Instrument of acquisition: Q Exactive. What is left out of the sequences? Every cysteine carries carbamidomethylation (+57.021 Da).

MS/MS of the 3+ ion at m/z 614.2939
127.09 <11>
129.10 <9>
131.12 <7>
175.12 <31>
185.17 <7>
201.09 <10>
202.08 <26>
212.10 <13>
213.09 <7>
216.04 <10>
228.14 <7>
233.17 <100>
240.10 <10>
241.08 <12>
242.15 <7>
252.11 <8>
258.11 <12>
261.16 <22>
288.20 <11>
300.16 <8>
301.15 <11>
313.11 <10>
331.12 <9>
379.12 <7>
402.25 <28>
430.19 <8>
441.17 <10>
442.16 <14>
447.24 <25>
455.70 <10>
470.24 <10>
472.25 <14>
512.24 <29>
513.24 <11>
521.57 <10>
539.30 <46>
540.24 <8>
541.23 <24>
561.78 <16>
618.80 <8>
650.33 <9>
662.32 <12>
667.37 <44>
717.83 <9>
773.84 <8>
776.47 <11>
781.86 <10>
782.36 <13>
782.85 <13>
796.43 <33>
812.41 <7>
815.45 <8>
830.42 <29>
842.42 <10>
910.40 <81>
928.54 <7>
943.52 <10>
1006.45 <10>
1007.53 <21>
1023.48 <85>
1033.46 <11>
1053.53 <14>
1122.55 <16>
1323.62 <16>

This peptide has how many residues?
Length: 14 residues.

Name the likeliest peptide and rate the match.
FLQESNVLY[Phospho]QHNLR [99%]

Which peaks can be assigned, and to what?
y1 175.12
y2 288.20
y3 402.25
y4 539.30
y5 667.37
y6 910.40
y6²⁺ 455.70
y7 1023.48
y7²⁺ 512.24
y8 1122.55
y8²⁺ 561.78
y9²⁺ 618.80
y10 1323.62
y10²⁺ 662.32
b2 261.16
y5-NH3 650.33
y7-NH3 1006.45
y11-H2O²⁺ 717.83
y12-H2O²⁺ 781.86
a2 233.17
internal SN 202.08
internal NL 228.14
internal QE-H2O 240.10
internal LQ 242.15
internal HN 252.11
internal QE 258.11
internal SNV 301.15
internal ESN-H2O 313.11
internal ESN 331.12
internal ESNV 430.19
imm. Y(ph) 216.04
y12-H2O²⁺+i 782.36
y12-H2O²⁺+2i 782.85

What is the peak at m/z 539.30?
Ion: y4. m/z: 539.30. Corresponds to the last 4 residues (HNLR), charge 1+.

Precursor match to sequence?
Expected m/z 614.2962; deviation -3.8 ppm.